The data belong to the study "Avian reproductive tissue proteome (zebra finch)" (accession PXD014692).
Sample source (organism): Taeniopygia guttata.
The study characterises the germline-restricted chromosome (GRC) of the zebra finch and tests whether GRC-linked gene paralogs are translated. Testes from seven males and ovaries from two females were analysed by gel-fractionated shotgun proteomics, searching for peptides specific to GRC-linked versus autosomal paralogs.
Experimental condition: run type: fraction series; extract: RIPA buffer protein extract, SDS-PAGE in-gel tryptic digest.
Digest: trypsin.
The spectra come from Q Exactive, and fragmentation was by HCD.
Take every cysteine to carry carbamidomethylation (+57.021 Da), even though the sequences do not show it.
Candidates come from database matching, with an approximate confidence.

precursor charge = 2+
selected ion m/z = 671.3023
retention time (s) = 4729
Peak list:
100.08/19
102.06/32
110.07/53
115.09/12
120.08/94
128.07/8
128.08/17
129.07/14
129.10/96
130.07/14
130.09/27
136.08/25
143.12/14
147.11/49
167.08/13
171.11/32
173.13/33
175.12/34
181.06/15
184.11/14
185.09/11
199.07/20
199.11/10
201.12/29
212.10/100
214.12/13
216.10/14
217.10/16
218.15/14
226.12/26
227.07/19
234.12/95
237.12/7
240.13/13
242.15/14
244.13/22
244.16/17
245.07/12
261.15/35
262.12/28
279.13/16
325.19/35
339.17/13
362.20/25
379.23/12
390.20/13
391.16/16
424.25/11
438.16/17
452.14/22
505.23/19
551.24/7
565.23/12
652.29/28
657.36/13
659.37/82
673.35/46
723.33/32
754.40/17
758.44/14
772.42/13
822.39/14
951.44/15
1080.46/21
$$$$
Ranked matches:
#1 NFEEVAFDENK [99%]
Formula: C59H84N14O22; Share of listed intensity explained: 37%; Cleavages seen: 9 of 10; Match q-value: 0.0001; Protein match: Protein disulfide-isomerase (P4HB, A0A674GPR3); Position in protein: 380-390; Species: Taeniopygia guttata; Measured neutral mass: 1340.590 Da
Fragment matches: 102.06 [E immonium] | 120.08 [F immonium] | 129.10 [y1-H2O] | 130.09 [y1-NH3] | 147.11 [y1] | 234.12 [a2] | 244.13 [y2-NH3] | 261.15 [y2] | 262.12 [b2] | 390.20 [y3] | 391.16 [b3] | 505.23 [y4] | 652.29 [y5] | 723.33 [y6] | 822.39 [y7] | 951.44 [y8]